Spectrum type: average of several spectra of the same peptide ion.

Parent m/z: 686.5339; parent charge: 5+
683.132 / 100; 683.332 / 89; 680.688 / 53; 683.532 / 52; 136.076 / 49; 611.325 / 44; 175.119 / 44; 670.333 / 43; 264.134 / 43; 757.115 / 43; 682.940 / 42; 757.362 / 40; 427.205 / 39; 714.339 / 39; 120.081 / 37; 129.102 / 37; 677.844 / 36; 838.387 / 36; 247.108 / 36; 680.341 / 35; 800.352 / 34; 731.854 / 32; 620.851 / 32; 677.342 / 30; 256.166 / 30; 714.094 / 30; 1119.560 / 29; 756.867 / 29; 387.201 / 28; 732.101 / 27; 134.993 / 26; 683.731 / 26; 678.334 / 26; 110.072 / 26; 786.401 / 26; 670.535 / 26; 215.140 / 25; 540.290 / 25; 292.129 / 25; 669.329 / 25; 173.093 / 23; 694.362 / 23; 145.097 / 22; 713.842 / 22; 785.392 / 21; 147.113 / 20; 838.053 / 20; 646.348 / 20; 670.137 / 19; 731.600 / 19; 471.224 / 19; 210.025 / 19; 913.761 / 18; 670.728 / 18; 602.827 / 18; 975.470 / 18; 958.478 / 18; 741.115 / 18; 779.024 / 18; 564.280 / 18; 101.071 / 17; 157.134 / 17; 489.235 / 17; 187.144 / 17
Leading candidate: QYITALNIIHYM(+15.99)HDKYSYEASLM(+15.99)ALHDR, 0.90
Mods: oxidation on M12 and oxidation on M23
Formula: C153H230N40O46S2
Theoretical neutral mass: 3427.6329 Da
Intensity explained: 40%
Species: Escherichia coli
Residues whose order the peaks leave open: Q1-Y2, I3-L6, N7-I8, H10-A20, S21-M23, H26-D27
Assignments: [(175.119, "y1"), (427.205, "y3"), (540.290, "y4"), (611.325, "y5"), (958.478, "y8"), (800.352, "y19^3+"), (838.053, "y20^3+"), (913.761, "y22^3+"), (292.129, "b2"), (694.362, "y6-CH4SO"), (387.201, "b3-H2O"), (489.235, "b4-NH3"), (101.071, "a1"), (264.134, "a2"), (683.132, "prec-NH3^5+"), (110.072, "H immonium"), (136.076, "Y immonium"), (683.332, "prec-NH3^5+ 13C"), (683.532, "prec-NH3^5+ 13C2"), (683.731, "prec-NH3^5+ 13C3"), (838.387, "y20^3+ 13C")]

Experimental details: This one is from Escherichia coli. Fragmentation was done with HCD.